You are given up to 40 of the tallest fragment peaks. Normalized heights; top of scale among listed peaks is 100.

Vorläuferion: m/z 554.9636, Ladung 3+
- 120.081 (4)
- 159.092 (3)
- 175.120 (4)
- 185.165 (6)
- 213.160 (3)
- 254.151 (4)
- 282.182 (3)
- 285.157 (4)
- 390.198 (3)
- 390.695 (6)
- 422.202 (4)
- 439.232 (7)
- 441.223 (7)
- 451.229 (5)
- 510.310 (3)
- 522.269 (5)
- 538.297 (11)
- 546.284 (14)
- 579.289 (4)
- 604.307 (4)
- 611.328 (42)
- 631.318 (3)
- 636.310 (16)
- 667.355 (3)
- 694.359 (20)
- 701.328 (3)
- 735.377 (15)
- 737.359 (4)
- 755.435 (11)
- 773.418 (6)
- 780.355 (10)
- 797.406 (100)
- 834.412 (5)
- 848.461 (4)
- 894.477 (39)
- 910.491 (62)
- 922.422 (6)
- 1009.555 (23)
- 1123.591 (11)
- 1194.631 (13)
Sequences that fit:
#1 QSPGVANVLWGLHER, 99%
Molecular formula: C74H115N23O21 | Monoisotopic mass: 1661.8638 Da | Precursor error: +3.1 ppm | Intensity explained: 71% | Backbone bonds with an ion: 8 of 14 | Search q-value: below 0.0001 | From protein: Probable ATP-dependent 6-phosphofructokinase (BN1205_090400, B6KFH7) | Protein's organism: Toxoplasma gondii | Precursor neutral mass: 1661.869 Da | Order not fixed by the main ion series: Q1-V5, G11-L12, H13-E14
Assigned peaks: 159.092 [W immonium], 175.120 [y1], 185.165 [int(VL-28)], 213.160 [int(VL)], 254.151 [int(PGV)], 285.157 [a3], 390.198 [y6-18(2+)], 390.695 [y6-17(2+)], 439.232 [int(PGVAN)], 441.223 [y3], 451.229 [b5-18], 522.269 [b6-18], 538.297 [int(PGVANV)], 611.328 [y5], 636.310 [b7-18], 667.355 [y12-17(2+)], 735.377 [b8-18], 797.406 [y6], 848.461 [b9-18], 910.491 [y7], 1009.555 [y8], 1123.591 [y9], 1194.631 [y10]

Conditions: Species listed for the study: Homo sapiens and Toxoplasma gondii RH. Sample conditions: strain: RH AP2XII-1 mAID / AP2XI-2 mAID; material: infected human foreskin fibroblast cells; genotype: AP2XII-1 and AP2XI-2 conditional double knockdown (auxin-inducible degron); treatment: indole-3-acetic acid (AP2 depletion); time: 48 h; medium: DMEM with 10% fetal bovine serum. Digestion enzyme: trypsin. Acquired on Q Exactive HF.